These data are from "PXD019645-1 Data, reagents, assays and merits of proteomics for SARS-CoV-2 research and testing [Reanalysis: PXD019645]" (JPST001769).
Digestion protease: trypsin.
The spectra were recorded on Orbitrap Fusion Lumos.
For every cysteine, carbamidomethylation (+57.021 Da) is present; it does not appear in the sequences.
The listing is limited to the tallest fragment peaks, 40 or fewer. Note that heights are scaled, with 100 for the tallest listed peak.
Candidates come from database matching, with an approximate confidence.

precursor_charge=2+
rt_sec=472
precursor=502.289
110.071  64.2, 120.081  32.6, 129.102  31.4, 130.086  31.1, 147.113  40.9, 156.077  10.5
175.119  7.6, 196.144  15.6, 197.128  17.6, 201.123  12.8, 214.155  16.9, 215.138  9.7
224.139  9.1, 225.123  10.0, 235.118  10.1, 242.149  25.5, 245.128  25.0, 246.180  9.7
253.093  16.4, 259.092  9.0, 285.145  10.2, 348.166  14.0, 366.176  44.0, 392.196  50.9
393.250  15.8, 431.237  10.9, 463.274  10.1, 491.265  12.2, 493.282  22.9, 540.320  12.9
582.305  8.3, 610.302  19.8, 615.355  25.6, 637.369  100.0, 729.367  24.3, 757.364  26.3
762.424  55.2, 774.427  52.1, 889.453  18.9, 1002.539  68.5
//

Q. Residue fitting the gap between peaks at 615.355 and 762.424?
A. The peaks are 147.069 apart, matching phenylalanine (F) with residue mass 147.068.

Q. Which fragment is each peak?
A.
175.12  y1 +R
431.24  y3 +QQ
615.36  y5 +LA
762.42  y6 +F
242.15  b2 +QL
224.14  b2-H2O
225.12  b2-NH3
214.16  a2
493.28  p-H2O^2
120.08  F immonium

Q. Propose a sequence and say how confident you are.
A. QLFLAQQR
Probability correct: 95%
Not ruled out: nothing close

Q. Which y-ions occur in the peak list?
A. y1, y3, y5 and y6.

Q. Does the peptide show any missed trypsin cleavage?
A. None present.

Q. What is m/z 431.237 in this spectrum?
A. At m/z 431.237: y3, corresponding to the last 3 residues (QQR), charge 1+.

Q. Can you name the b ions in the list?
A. b2.